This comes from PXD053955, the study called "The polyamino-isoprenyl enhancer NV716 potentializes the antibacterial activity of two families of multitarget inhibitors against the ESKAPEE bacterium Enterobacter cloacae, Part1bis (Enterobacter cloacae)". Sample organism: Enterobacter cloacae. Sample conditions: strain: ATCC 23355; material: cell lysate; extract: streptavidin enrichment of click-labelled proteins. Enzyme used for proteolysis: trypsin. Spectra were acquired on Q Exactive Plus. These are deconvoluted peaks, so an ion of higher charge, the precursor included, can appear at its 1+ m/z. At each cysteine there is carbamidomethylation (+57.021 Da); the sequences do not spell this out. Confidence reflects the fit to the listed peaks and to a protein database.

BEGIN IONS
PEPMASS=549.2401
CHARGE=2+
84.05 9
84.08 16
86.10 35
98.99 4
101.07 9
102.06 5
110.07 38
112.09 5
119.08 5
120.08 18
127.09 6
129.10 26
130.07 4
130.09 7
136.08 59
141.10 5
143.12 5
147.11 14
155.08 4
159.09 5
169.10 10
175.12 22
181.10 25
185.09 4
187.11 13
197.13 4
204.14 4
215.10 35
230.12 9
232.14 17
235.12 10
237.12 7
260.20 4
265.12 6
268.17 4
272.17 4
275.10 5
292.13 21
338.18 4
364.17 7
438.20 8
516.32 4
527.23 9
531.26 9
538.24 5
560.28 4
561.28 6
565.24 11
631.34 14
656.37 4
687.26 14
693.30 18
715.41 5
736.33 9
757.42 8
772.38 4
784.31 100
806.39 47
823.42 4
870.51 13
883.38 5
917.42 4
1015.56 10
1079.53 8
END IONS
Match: VDVPCYCGK
Chance of being right: 0.99
Chemical formula: C46H72N12O15S2
Calculated mass: 1096.4682 Da
Error: -2.3 ppm
Matched intensity: 38%
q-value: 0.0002
From protein: Fructokinase (mak, A0A7H8UKW2)
Residues: 172-180
Taxon: Enterobacter cloacae
Order not fixed by the main ion series: V1-D2
Peak labels: 84.08 Imm-K-NH3 | 129.10 y1-H2O | 130.09 y1-NH3 | 136.08 Imm-Y | 147.11 y1 | 187.11 a2 | 204.14 y2 | 215.10 b2 | 364.17 y3 | 527.23 y4 | 687.26 y5 | 784.31 y6 | 883.38 y7